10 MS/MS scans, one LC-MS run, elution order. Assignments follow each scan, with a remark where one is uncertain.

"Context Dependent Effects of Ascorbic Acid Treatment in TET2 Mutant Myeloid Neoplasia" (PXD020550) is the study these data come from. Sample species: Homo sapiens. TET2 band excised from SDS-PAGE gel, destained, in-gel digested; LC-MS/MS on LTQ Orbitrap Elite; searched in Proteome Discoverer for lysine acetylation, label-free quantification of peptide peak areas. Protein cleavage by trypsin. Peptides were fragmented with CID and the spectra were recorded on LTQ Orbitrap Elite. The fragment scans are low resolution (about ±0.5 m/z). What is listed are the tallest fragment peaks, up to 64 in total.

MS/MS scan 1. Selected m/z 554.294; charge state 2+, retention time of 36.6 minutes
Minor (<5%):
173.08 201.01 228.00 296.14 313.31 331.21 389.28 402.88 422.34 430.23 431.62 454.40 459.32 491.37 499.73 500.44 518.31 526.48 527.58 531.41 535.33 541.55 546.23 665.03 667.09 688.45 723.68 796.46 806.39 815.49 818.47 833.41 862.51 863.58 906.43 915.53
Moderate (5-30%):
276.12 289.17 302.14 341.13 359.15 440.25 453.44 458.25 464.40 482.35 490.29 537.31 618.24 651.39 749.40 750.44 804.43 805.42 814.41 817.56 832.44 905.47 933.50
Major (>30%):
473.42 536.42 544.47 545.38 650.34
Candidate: GSTLVC[Carbamidomethyl]TLTR, probability 99%
Explained intensity: 48%
Stretches of unproven order: G1-S2
Fragment matches: 276.12 [y2] | 389.28 [y3] | 490.29 [y4] | 650.34 [y5] | 749.40 [y6] | 862.51 [y7] | 482.35 [y8(2+)] | 359.15 [b4] | 458.25 [b5] | 618.24 [b6] | 832.44 [b8] | 933.50 [b9] | 473.42 [y8-H2O(2+)] | 228.00 [b3-H2O] | 341.13 [b4-H2O] | 440.25 [b5-H2O] | 814.41 [b8-H2O] | 915.53 [b9-H2O] | 331.21 [a4] | 430.23 [a5] | 804.43 [a8] | 905.47 [a9] | 459.32 [b5 isotope] | 491.37 [y4 isotope] | 651.39 [y5 isotope] | 750.44 [y6 isotope] | 815.49 [b8-H2O isotope] | 833.41 [b8 isotope] | 863.58 [y7 isotope]

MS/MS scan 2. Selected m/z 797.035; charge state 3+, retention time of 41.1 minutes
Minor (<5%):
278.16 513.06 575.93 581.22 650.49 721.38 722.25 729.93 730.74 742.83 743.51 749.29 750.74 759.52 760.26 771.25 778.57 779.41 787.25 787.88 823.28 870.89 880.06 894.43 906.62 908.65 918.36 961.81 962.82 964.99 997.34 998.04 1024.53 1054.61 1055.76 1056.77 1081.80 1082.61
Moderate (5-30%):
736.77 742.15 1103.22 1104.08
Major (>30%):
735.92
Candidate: LAPDAYNNQIEYEHRAPECR, probability 85%
Explained intensity: 56%
Stretches of unproven order: P3-A5, N7-E18, C19-R20
Fragment matches: 880.06 [y14(2+)] | 961.81 [y15(2+)] | 1103.22 [y18(2+)] | 735.92 [y18(3+)] | 759.52 [y19(3+)] | 1056.77 [b18(2+)] | 1082.61 [b10-H2O]

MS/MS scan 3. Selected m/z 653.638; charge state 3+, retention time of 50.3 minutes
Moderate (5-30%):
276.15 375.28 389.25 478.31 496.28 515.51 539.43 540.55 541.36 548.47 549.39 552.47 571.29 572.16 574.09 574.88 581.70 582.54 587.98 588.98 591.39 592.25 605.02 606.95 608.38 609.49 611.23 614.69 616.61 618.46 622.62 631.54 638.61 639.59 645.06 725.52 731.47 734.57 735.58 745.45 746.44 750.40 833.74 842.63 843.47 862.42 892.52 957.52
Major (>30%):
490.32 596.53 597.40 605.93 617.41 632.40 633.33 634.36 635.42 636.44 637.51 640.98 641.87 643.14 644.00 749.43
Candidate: DLHN[Ammonia-loss]M[Oxidation]QNGSTLVC[Carbamidomethyl]TLTR, probability 15%; alternatively DLHNM[Oxidation]Q[Ammonia-loss]NGSTLVC[Carbamidomethyl]TLTR, probability 15%; alternatively DLHNM[Oxidation]QN[Ammonia-loss]GSTLVC[Carbamidomethyl]TLTR, probability 5%
Fragment matches (top candidate): 276.15 [y2] | 389.25 [y3] | 490.32 [y4] | 749.43 [y6] | 862.42 [y7] | 611.23 [y11(2+)] | 605.93 [b11(2+)] | 735.58 [b13(2+)] | 842.63 [b15(2+)] | 750.40 [y6 isotope]

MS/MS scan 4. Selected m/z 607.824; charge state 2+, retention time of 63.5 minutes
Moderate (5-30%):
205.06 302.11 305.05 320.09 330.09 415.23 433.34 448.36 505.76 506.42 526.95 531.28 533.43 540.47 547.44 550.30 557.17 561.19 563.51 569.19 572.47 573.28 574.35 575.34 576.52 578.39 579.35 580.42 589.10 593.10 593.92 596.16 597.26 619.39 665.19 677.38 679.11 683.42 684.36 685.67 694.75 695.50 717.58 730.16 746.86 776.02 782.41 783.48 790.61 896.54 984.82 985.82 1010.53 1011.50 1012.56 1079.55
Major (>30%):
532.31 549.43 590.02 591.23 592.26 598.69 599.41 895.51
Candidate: RVYISYLDSV, probability 99%
Explained intensity: 45%
Stretches of unproven order: R1-I4
Fragment matches: 205.06 [y2] | 320.09 [y3] | 433.34 [y4] | 596.16 [y5] | 683.42 [y6] | 532.31 [b4] | 619.39 [b5] | 782.41 [b6] | 895.51 [b7] | 448.36 [b7(2+)] | 1010.53 [b8] | 505.76 [b8(2+)] | 549.43 [b9(2+)] | 302.11 [y3-H2O] | 415.23 [y4-H2O] | 1079.55 [b9-H2O] | 598.69 [precursor-H2O(2+)] | 533.43 [b4 isotope] | 597.26 [y5 isotope] | 783.48 [b6 isotope] | 896.54 [b7 isotope] | 1011.50 [b8 isotope]

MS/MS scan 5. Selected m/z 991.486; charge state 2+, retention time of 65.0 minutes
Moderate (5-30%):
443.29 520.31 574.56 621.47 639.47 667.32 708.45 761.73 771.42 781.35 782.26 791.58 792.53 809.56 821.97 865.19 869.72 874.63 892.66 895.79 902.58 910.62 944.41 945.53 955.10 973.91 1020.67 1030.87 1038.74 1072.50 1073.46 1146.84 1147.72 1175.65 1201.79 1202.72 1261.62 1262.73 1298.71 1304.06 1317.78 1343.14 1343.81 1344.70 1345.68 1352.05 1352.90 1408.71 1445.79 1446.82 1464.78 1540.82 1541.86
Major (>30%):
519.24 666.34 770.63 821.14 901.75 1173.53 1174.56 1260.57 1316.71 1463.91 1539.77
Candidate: LLDTPVK[Acetyl]TQYDFPSC[Carbamidomethyl]R, probability 99%
Explained intensity: 64%
Stretches of unproven order: L1-D3, P5-V6, P13-R16
Fragment matches: 519.24 [y4] | 666.34 [y5] | 781.35 [y6] | 944.41 [y7] | 1072.50 [y8] | 1173.53 [y9] | 1539.77 [y12] | 770.63 [y12(2+)] | 821.14 [y13(2+)] | 443.29 [b4] | 639.47 [b6] | 809.56 [b7] | 910.62 [b8] | 1038.74 [b9] | 1201.79 [b10] | 1316.71 [b11] | 1463.91 [b12] | 621.47 [b6-H2O] | 791.58 [b7-H2O] | 1020.67 [b9-H2O] | 1298.71 [b11-H2O] | 1445.79 [b12-H2O] | 1446.82 [b12-NH3] | 520.31 [y4 isotope] | 667.32 [y5 isotope] | 782.26 [y6 isotope] | 945.53 [y7 isotope] | 1073.46 [y8 isotope] | 1174.56 [y9 isotope] | 1317.78 [b11 isotope] | 1464.78 [b12 isotope] | 1540.82 [y12 isotope]

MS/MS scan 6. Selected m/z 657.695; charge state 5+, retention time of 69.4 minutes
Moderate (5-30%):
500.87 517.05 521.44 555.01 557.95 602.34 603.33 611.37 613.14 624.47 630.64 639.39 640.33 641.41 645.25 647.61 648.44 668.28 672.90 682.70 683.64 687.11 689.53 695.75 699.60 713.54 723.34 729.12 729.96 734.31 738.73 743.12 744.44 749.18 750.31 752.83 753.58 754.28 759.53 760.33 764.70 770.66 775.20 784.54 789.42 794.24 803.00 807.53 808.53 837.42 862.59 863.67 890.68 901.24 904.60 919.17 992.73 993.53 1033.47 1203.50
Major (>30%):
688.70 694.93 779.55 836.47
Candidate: LGYTTGHIWACPPSEGDDYIFHCHPPDQK, probability 70%
Fragment matches: 836.47 [y14(2+)] | 694.93 [y18(3+)] | 743.12 [b14(2+)] | 807.53 [b15(2+)] | 901.24 [y15(2+) or b24(3+)] | 1203.50 [b11 or y10-H2O]

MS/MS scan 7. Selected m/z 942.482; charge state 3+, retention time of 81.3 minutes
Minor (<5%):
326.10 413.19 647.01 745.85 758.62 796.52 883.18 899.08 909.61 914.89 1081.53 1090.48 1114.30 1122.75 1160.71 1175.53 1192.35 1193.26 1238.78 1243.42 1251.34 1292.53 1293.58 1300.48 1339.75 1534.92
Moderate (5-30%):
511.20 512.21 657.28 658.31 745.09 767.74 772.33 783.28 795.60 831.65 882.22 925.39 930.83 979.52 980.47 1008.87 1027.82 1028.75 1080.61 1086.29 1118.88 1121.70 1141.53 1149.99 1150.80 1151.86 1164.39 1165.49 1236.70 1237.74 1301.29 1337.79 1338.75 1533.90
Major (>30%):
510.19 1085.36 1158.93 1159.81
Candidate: LLDTPIKNLLDTPVKTQYDFPSC[Trioxidation]R, probability 85%
Explained intensity: 66%
Stretches of unproven order: L1-T4, P5-L9, P13-V14, Q17-Y18, C23-R24
Fragment matches: 326.10 [y2] | 413.19 [y3] | 510.19 [y4] | 657.28 [y5] | 772.33 [y6] | 1164.39 [y9] | 1292.53 [y10] | 745.09 [y12(2+)] | 795.60 [y13(2+)] | 909.61 [y15(2+)] | 1192.35 [y20(2+)] | 1121.70 [b10] | 1236.70 [b11] | 1337.79 [b12] | 1533.90 [b14] | 831.65 [b15(2+)] | 882.22 [b16(2+)] | 1027.82 [b18(2+)] | 1085.36 [b19(2+)] | 1158.93 [b20(2+)] | 1149.99 [b20-H2O(2+) or b20-NH3(2+)] | 511.20 [y4 isotope] | 658.31 [y5 isotope] | 1122.75 [b10 isotope] | 1165.49 [y9 isotope] | 1237.74 [b11 isotope] | 1293.58 [y10 isotope] | 1338.75 [b12 isotope] | 1534.92 [b14 isotope]

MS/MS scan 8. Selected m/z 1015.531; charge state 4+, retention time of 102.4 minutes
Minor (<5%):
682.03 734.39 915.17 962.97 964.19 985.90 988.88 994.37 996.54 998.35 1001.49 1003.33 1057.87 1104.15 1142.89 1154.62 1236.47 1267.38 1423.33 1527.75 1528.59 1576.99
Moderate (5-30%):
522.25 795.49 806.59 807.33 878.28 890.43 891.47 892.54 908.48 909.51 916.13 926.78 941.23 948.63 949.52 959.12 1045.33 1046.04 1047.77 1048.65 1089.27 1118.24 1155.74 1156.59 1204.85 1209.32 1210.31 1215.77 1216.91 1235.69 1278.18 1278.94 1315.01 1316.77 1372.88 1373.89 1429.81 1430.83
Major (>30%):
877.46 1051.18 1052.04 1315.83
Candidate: LIAGPAANSLPPIVDPDPLIPC[Carbamidomethyl]DLMDGRDAFLTLARDK isolated at M+1, probability 85%
Explained intensity: 46%
Stretches of unproven order: L1-S9, P11-I13, P16-D17, P18-L19, P21-D26, G27-K38
Fragment matches: 682.03 [y12(2+)] | 1047.77 [y18(2+)] | 1104.15 [y19(2+)] | 1209.32 [y21(2+)] | 806.59 [y21(3+)] | 877.46 [y23(3+)] | 1372.88 [y24(2+)] | 1051.18 [y28(3+)] | 795.49 [b9] | 908.48 [b10] | 1215.77 [b13] | 1429.81 [b15] | 890.43 [b10-H2O] | 1315.01 [y23(2+) or b14] | 909.51 [b10 isotope] | 1216.91 [b13 isotope] | 1430.83 [b15 isotope]

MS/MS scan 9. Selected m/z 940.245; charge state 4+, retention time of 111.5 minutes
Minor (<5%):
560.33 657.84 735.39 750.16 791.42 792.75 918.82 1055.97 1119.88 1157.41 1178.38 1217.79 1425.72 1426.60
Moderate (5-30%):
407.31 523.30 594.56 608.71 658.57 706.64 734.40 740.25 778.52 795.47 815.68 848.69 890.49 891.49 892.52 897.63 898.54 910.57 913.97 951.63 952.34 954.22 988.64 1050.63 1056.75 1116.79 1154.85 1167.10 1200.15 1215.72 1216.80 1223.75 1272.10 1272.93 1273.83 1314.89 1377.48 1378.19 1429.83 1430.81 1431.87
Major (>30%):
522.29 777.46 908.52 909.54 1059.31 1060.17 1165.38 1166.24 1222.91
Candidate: LIAGPAANSLPPIVDPDPLIPCDLMDGRDAFLTLAR, probability 99%
Explained intensity: 65%
Stretches of unproven order: L1-S9, P12-I13, P18-L19, P21-D23, L24-D26, G27-D29, A30-R36
Fragment matches: 791.42 [y7] | 560.33 [y10(2+)] | 740.25 [y13(2+)] | 897.63 [y16(2+)] | 954.22 [y17(2+)] | 1059.31 [y19(2+)] | 706.64 [y19(3+)] | 1116.79 [y20(2+)] | 1165.38 [y21(2+)] | 1222.91 [y22(2+)] | 815.68 [y22(3+)] | 1272.10 [y23(2+)] | 848.69 [y23(3+)] | 1377.48 [y25(2+)] | 1425.72 [y26(2+)] | 795.47 [b9] | 908.52 [b10] | 1215.72 [b13] | 1314.89 [b14] | 1429.83 [b15] | 890.49 [b10-H2O] | 891.49 [b10-NH3] | 777.46 [y21(3+) or b9-H2O] | 892.52 [b10-NH3 isotope] | 909.54 [b10 isotope] | 1216.80 [b13 isotope] | 1430.81 [b15 isotope]

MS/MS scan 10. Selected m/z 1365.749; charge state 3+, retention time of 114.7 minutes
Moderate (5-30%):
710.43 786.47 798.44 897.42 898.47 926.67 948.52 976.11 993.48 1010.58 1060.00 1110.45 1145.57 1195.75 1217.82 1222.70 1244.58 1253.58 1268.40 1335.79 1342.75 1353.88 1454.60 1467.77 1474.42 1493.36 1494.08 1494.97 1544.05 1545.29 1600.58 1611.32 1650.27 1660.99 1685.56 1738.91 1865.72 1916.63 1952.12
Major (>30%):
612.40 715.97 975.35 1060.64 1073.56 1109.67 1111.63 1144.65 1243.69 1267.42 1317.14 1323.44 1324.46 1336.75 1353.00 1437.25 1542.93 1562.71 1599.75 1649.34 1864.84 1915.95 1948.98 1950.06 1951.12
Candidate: AGHTC[Carbamidomethyl]EAAVIVILILVWEGIPLSLADKLYSELTETLR isolated at M+1, probability 99%
Explained intensity: 50%
Stretches of unproven order: A1-T4, C5-A8, W17-E18, G19-I20, S23-A25, K27-L28, S30-R37
Fragment matches: 948.52 [y8] | 1111.63 [y9] | 1353.00 [y11] | 1467.77 [y12] | 1738.91 [y15] | 926.67 [y16(2+)] | 1948.98 [y17] | 975.35 [y17(2+)] | 1060.00 [y19(2+)] | 1217.82 [y21(2+)] | 1267.42 [y22(2+)] | 1437.25 [y25(2+)] | 1493.36 [y26(2+)] | 1542.93 [y27(2+)] | 1599.75 [y28(2+)] | 1649.34 [y29(2+)] | 1864.84 [y33(2+)] | 1243.69 [y33(3+)] | 798.44 [b8] | 897.42 [b9] | 1010.58 [b10] | 1109.67 [b11] | 1222.70 [b12] | 1335.79 [b13] | 1660.99 [b16] | 1073.56 [b20(2+)] | 1353.88 [y11 isotope] | 1950.06 [y17 isotope]